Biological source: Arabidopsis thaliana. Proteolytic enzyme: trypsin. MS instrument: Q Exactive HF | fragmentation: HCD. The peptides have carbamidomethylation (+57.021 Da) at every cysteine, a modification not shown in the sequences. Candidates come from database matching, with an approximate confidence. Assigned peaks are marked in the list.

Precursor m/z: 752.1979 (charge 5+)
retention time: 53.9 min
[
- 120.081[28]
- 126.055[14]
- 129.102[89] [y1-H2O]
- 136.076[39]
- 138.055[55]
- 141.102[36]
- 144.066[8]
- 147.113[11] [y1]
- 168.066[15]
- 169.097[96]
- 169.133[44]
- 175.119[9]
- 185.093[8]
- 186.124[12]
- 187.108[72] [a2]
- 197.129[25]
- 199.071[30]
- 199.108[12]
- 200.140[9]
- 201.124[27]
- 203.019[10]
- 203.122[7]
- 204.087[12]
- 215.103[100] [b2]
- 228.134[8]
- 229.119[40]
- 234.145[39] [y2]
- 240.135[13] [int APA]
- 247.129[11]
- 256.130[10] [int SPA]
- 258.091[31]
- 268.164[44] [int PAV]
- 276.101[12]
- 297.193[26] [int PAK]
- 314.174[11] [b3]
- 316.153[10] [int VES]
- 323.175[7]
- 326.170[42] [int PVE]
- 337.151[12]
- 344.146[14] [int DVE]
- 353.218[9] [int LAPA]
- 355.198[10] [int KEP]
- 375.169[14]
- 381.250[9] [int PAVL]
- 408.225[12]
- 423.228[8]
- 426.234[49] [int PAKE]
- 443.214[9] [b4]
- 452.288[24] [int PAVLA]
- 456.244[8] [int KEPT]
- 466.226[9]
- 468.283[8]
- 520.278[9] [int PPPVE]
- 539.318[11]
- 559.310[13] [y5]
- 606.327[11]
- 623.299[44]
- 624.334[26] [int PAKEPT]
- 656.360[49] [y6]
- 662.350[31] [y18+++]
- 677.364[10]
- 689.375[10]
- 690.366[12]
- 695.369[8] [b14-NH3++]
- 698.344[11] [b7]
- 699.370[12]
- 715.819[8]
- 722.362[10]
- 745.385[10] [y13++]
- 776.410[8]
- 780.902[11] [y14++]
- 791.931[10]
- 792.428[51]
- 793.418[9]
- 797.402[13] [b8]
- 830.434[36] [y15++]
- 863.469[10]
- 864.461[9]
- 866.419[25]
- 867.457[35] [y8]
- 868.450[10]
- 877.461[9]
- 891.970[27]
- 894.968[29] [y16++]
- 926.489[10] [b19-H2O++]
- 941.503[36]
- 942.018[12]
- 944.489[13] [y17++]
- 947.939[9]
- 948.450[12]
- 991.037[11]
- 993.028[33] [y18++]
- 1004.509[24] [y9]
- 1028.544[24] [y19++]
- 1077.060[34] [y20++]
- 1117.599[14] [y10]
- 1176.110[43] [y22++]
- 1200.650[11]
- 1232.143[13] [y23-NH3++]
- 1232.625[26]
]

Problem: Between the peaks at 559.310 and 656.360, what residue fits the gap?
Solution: The peaks are 97.050 apart, matching proline (P) with residue mass 97.053.

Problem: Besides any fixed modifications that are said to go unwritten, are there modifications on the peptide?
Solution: No, there is none to report.

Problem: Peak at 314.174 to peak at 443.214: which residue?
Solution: The separation is 129.040, consistent with glutamate (E) at residue mass 129.043.

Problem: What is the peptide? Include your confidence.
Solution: VDVESPAVLAPAKEPTPAPVEVADEKIHNPPPVESK, 99%

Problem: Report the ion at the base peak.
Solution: At m/z 215.103 the ion is b2, which denotes the first 2 residues (VD), charge 1+.

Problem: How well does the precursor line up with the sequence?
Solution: The deviation from the calculated m/z of 752.1997 is -2.4 ppm.